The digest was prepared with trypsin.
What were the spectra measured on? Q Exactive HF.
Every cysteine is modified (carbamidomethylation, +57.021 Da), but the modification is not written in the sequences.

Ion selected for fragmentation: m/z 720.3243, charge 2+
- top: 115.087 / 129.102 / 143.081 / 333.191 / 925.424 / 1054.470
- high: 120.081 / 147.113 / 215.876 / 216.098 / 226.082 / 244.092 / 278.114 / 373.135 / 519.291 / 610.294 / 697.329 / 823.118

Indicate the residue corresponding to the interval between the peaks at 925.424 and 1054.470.
Gap 129.046: glutamate (E), residue mass 129.043.

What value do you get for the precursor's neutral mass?
With 1.00728 as the proton mass, (m/z − 1.00728) × 2 = 1438.634 Da.

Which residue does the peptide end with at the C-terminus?
Lysine, symbol K.

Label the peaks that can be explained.
m/z 115.09: a2+
m/z 129.10: y1-H2O+
m/z 143.08: b2+
m/z 147.11: y1+
m/z 216.10: NE-CO internal
m/z 226.08: NE-H2O internal
m/z 244.09: NE internal
m/z 278.11: NY internal
m/z 333.19: y2+
m/z 373.14: NEE internal
m/z 519.29: y4+
m/z 925.42: y7+
m/z 1054.47: y8+

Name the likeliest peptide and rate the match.
AANEENYESVWK (0.99)

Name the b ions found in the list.
b2.